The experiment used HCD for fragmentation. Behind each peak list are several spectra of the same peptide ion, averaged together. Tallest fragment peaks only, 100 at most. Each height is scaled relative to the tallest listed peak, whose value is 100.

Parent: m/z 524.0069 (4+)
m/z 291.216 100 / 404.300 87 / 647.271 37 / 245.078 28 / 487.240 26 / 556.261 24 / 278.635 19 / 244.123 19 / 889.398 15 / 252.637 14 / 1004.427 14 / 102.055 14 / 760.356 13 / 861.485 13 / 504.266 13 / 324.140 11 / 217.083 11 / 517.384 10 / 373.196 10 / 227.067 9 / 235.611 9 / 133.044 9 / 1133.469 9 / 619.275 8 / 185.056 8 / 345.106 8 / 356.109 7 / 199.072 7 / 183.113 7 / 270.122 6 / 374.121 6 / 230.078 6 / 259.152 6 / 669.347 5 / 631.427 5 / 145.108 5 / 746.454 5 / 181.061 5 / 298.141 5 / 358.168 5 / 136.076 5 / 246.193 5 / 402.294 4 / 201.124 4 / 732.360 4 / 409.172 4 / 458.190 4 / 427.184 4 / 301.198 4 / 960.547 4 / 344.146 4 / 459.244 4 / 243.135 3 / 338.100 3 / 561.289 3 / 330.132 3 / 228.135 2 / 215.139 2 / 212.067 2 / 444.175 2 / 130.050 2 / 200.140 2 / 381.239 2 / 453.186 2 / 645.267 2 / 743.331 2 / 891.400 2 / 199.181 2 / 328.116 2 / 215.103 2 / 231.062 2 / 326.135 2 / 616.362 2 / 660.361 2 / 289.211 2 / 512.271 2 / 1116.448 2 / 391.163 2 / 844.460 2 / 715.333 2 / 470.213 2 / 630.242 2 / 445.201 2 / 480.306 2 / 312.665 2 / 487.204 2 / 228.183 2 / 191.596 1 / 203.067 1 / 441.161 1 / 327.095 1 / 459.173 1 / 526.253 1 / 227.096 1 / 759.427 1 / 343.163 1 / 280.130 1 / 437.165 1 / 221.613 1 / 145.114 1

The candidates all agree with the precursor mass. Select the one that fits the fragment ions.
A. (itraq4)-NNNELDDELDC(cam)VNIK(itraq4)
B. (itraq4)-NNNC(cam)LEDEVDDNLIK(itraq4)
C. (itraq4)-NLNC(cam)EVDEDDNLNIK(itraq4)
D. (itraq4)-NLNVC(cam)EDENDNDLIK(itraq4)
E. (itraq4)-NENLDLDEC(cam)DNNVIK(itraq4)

Candidate B. Totals of matched b and y ions: 5 for A, 15 for B, 4 for C, 6 for D and 3 for E.

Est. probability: 0.99
Fragment ions:
102.06: imm E
133.04: imm C(cam)
145.11: cleaved tag
200.14: NL-28 internal
203.07: DD-28 internal
215.10: VD internal
215.14: LE-28 internal
217.08: ED-28 internal
227.07: ED-18 internal
228.14: NL internal
230.08: DN internal
231.06: DD internal
243.14: LE internal
245.08: ED internal
259.15: b1
291.22: y1
326.14: DEV-18 internal
330.13: VDD internal
343.16: DNL internal
344.15: DEV internal
345.11: DDN internal
356.11: EDE-18 internal
373.20: b2
374.12: EDE internal
404.30: y2
444.18: VDDN internal
458.19: DDNL internal
459.17: DEVD internal
459.24: a3
470.21: b3-17
487.20: LEDE internal
487.24: b3
517.38: y3
619.28: a4
630.24: b4-17
631.43: y4
647.27: b4
732.36: a5
743.33: b5-17
746.45: y5
760.36: b5
844.46: y6-17
861.49: y6
889.40: b6
960.55: y7
1004.43: b7
1116.45: b8-17
1133.47: b8